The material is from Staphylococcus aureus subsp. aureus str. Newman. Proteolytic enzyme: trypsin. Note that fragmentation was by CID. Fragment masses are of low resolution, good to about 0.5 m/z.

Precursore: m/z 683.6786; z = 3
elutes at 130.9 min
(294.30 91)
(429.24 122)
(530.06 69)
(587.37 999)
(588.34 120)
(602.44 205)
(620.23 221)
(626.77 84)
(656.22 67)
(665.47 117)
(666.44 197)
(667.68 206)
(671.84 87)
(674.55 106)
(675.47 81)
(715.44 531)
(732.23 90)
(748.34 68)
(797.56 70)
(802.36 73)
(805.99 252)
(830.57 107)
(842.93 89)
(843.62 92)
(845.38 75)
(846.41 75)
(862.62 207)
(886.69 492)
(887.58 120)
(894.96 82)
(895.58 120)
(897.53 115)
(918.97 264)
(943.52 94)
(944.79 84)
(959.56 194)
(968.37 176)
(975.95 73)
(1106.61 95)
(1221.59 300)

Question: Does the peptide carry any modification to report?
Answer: No, none.

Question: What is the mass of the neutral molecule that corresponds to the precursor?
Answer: The calculation (m/z − 1.00728) × 3 returns 2048.014 Da.

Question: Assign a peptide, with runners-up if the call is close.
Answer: FIEETPELFDIQPSLDR
Assignment confidence: very high, 99%

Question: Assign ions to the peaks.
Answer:
| m/z | ion |
|---|---|
| 294.30 | y5^2 |
| 587.37 | y5 |
| 588.34 | y5 M+1 |
| 602.44 | y10^2 or b10-H2O^2 |
| 620.23 | b5 |
| 715.44 | y6 |
| 732.23 | b12^2 |
| 830.57 | y14^2 |
| 846.41 | b7 |
| 894.96 | y15^2 |
| 943.52 | y8 |
| 959.56 | b8 |
| 1106.61 | b9 |
| 1221.59 | b10 |

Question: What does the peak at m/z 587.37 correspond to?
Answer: The signal at m/z 587.37 is annotated y5: the last 5 residues (PSLDR), charge 1+.

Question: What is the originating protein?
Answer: Pyruvate carboxylase (pycA, A0A0H3JRU9), residues 449 to 465.

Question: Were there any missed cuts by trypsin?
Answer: There are none.

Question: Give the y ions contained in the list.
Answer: y5, y6, y8, y14 and y15.